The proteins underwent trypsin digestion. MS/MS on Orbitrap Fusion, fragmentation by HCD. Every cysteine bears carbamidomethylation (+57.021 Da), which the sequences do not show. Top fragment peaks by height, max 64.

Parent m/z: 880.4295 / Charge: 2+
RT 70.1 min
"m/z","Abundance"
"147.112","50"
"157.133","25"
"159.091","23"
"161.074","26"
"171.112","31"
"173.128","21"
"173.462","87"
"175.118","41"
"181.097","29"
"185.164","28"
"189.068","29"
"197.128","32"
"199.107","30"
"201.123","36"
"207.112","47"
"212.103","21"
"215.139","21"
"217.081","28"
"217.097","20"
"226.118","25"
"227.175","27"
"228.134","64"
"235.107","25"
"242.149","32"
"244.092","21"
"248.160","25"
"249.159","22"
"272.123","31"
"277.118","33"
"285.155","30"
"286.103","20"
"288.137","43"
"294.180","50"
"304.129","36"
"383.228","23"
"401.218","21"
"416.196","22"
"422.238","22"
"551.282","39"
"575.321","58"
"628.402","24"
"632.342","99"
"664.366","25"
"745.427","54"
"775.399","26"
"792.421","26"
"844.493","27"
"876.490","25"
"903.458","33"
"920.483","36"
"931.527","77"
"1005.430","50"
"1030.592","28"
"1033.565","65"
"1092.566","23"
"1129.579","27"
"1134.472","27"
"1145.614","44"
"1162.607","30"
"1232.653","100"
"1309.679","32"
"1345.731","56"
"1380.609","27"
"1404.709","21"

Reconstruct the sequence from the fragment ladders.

In neutral form, the 2+ precursor at m/z 880.4295 has a mass of 1758.844 Da.

The y-ion series, read from the C-terminus, with a start of 19.018 (water plus a proton):
y1 147.112: +128.094 = K
y2 294.180: +147.068 = F
y3 422.238: +128.058 = Q
y4 551.282: +129.044 = E
y5 664.366: +113.084 = L/I
y6 792.421: +128.055 = Q
y7 920.483: +128.062 = Q
y8 1033.565: +113.082 = L/I
y9 1162.607: +129.042 = E
y10 1309.679: +147.072 = F
Between the last y ion and the whole peptide (MH+): 450.17 = an unresolved gap

What the steps support is {450.17}FELQQLEQFK; they leave the rest open. Any L could be I.

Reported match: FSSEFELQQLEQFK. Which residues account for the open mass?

- FSSE: calculated 450.175, observed 450.17
Calculated mass 1758.846 Da; observed 1758.844 Da.

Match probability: 0.99
Marked peaks:
147.11 y1 +K
294.18 y2 +F
422.24 y3 +Q
551.28 y4 +E
664.37 y5 +L
792.42 y6 +Q
920.48 y7 +Q
1033.57 y8 +L
1162.61 y9 +E
1309.68 y10 +F
235.11 b2 +FS
775.40 y6-NH3
903.46 y7-NH3
217.10 b2-H2O
304.13 b3-H2O
207.11 a2